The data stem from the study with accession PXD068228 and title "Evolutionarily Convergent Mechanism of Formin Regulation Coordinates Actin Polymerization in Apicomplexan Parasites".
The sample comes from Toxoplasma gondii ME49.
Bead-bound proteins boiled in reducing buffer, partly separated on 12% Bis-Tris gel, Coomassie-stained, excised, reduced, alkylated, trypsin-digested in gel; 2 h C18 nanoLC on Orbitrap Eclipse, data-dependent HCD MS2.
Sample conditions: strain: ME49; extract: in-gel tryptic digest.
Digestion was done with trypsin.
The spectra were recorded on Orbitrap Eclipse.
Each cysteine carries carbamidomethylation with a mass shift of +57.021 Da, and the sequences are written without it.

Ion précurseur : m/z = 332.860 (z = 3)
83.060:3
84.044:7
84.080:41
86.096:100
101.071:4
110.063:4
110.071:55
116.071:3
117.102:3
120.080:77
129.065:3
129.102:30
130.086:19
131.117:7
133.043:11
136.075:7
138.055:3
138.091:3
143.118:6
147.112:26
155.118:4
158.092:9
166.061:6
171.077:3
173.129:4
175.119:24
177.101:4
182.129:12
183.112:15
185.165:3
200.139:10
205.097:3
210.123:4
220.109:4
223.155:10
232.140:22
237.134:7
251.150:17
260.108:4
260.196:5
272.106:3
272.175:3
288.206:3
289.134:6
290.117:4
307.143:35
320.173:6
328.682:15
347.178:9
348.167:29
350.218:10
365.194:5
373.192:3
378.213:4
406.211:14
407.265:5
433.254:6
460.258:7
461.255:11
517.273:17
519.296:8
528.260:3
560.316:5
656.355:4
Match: LQVHLVCK
How sure: confident
Modifications: only the fixed ones; Formula: C44H77N13O11S; Intensity explained: 52%; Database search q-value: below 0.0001; Order taken from the database: L1-Q2
Peak identities: 84.04 Imm-Q-NH3; 84.08 Imm-K-NH3; 86.10 Imm-L/I; 101.07 Imm-Q; 110.07 Imm-H; 129.10 y1-H2O; 130.09 y1-NH3; 133.04 Imm-C(cam); 147.11 y1; 289.13 y2-H2O; 290.12 y2-NH3; 307.14 y2; 328.68 y5^2+; 350.22 int. VHL; 365.19 int. QVH; 373.19 int. LVC; 378.21 y6^2+; 406.21 y3; 461.26 b4-NH3; 519.30 y4; 656.36 y5